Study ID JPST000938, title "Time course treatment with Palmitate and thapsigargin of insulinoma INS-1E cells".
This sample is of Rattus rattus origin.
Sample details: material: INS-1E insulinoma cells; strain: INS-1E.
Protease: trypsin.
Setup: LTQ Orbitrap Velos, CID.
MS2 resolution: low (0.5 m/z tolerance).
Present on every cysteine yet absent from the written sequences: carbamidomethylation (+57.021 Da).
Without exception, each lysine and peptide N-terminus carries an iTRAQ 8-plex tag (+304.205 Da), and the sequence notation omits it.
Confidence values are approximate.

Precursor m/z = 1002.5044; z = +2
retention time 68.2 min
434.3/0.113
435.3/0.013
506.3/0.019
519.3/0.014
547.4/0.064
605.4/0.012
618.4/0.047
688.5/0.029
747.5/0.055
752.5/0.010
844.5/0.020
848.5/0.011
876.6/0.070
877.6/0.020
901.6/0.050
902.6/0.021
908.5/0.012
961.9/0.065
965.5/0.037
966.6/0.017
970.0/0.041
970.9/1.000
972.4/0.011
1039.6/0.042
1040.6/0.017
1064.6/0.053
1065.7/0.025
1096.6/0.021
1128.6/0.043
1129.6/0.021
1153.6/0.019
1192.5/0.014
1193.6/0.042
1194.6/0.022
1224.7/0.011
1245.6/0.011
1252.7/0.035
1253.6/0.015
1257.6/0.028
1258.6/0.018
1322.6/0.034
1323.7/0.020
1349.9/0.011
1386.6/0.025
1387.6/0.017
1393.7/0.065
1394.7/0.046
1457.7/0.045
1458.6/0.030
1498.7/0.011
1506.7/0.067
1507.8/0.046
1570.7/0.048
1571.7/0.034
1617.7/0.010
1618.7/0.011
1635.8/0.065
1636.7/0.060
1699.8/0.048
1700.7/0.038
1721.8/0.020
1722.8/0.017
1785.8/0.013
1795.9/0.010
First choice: EIAEEYGGVM(ox)VSFPR
Assignment confidence: almost certain
Molecular formula: C82[13C]7H138N21[15N]O28S
Matched intensity: 31%
Cleavages seen: 11 of 14
Neutral mass: 2002.994 Da
Order not shown by the fragments: S12-R15
Annotated peaks:
506.3 y4
605.4 y5
965.5 y9
1128.6 y10
1257.6 y11
1386.6 y12
1457.7 y13
1570.7 y14
434.3 b1
547.4 b2
618.4 b3
747.5 b4
876.6 b5
1039.6 b6
1096.6 b7
1153.6 b8
1252.7 b9
1498.7 b11
435.3 b1 M+1
877.6 b5 M+1
966.6 y9 M+1
1040.6 b6 M+1
1129.6 y10 M+1
1253.6 b9 M+1
1258.6 y11 M+1
1387.6 y12 M+1
1458.6 y13 M+1
1571.7 y14 M+1